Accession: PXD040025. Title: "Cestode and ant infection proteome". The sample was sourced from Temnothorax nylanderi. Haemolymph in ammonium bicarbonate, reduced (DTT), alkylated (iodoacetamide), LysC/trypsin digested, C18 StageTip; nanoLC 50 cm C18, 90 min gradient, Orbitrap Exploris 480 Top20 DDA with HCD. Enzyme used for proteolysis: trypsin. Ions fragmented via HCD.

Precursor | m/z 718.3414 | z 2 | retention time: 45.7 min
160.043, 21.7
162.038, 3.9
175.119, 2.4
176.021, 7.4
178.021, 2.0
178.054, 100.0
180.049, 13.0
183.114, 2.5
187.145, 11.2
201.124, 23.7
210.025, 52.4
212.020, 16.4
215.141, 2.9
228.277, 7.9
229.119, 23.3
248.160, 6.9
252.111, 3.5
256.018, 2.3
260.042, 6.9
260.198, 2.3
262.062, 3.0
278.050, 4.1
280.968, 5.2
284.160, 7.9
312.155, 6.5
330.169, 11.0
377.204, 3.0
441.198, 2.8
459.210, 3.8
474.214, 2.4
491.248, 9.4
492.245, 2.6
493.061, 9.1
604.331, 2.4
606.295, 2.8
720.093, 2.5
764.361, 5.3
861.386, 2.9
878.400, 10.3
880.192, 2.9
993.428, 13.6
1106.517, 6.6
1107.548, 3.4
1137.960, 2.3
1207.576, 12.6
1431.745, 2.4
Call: VETLDNC(cam)INETK
Certainty: near certain, 99%
Alternative assignments: none close
Error: +1.5 ppm
Cleavages seen: 9 of 11
Measured neutral mass: 1434.668 Da
Annotation:
160.043, 21.7 [?]
162.038, 3.9 [?]
175.119, 2.4 [?]
176.021, 7.4 [?]
178.021, 2.0 [?]
178.054, 100.0 [?]
180.049, 13.0 [?]
183.114, 2.5 [?]
187.145, 11.2 [?]
201.124, 23.7 [a2]
210.025, 52.4 [?]
212.020, 16.4 [?]
215.141, 2.9 [?]
228.277, 7.9 [?]
229.119, 23.3 [b2]
248.160, 6.9 [y2]
252.111, 3.5 [?]
256.018, 2.3 [?]
260.042, 6.9 [?]
260.198, 2.3 [?]
262.062, 3.0 [?]
278.050, 4.1 [?]
280.968, 5.2 [?]
284.160, 7.9 [?]
312.155, 6.5 [b3-H2O]
330.169, 11.0 [b3]
377.204, 3.0 [y3]
441.198, 2.8 [?]
459.210, 3.8 [internal ETLD]
474.214, 2.4 [y4-NH3]
491.248, 9.4 [y4]
492.245, 2.6 [?]
493.061, 9.1 [?]
604.331, 2.4 [y5]
606.295, 2.8 [?]
720.093, 2.5 [?]
764.361, 5.3 [y6]
861.386, 2.9 [y7-NH3]
878.400, 10.3 [y7]
880.192, 2.9 [?]
993.428, 13.6 [y8]
1106.517, 6.6 [y9]
1107.548, 3.4 [?]
1137.960, 2.3 [?]
1207.576, 12.6 [y10]
1431.745, 2.4 [?]